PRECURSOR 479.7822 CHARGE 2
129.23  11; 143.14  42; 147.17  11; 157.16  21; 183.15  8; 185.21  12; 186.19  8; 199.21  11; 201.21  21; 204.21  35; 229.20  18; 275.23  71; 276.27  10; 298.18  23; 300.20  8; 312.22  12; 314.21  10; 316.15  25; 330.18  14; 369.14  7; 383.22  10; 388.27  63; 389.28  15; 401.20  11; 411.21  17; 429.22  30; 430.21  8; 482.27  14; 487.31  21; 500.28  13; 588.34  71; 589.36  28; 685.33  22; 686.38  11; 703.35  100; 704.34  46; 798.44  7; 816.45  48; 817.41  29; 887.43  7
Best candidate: AALDTVLAGK (99%)
Chemical formula: C42H75N11O14
Calculated mass: 957.5495 Da
Matched intensity: 63%
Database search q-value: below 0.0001
Protein: Redoxin (Tery_3842, Q10XZ0)
Location: 158-167
Taxon: Trichodesmium erythraeum
Stretches of unproven order: none
Fragment assignments: {"y1": 147.17, "y2": 204.21, "y3": 275.23, "y4": 388.27, "y5": 487.31, "y6": 588.34, "y7": 703.35, "y8": 816.45, "y9": 887.43, "b2": 143.14, "y8-H2O": 798.44, "y4 M+1": 389.28, "y6 M+1": 589.36, "y7 M+1": 704.34, "y8 M+1": 817.41}

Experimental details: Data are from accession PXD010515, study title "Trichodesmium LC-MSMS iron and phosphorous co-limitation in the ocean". The analysed material came from Trichodesmium erythraeum IMS101. Sample details: strain: IMS101. The peptides come from proteins digested with trypsin. What were the spectra measured on? Orbitrap Fusion. Fragment m/z values are accurate only to about 0.5.